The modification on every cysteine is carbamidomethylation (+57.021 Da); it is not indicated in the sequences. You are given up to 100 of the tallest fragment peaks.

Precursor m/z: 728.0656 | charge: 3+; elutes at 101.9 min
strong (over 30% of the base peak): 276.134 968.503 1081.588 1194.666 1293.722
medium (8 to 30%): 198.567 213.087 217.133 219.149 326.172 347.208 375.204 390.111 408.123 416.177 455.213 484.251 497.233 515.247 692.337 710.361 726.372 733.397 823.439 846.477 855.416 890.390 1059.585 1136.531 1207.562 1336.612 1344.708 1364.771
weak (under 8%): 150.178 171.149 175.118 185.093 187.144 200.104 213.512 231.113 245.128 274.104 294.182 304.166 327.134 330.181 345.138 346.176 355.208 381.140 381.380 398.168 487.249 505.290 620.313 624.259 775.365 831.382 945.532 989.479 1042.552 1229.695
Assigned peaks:
355.208: y_3
484.251: y_4
726.372: y_6
855.416: y_7
968.503: y_8
1081.588: y_9
1194.666: y_10
1293.722: y_11
1364.771: y_12
276.134: b_3
375.204: b_4
347.208: a_4
200.104: GAA internal
274.104: SEG internal
304.166: GFV internal
345.138: SEGA internal
Rank 1: AGFVVSEGAAVLILEELEHAK
Confidence: 99%
Modified residues: none
Molecular formula: C99H160N24O31
Error: +3.1 ppm
Explained intensity: 52%
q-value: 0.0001
Protein: 3-oxoacyl-[acyl-carrier-protein] synthase (SMACR_00143, A0A8S8ZLI5)
Protein's organism: Sordaria macrospora
Measured neutral mass: 2181.175 Da
Stretches of unproven order: A1-F3, V5-A9, E16-L17, H19-K21

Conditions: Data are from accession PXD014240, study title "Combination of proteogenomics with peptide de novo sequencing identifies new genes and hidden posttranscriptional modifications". The sample under study is from Sordaria macrospora. The digest was prepared with trypsin.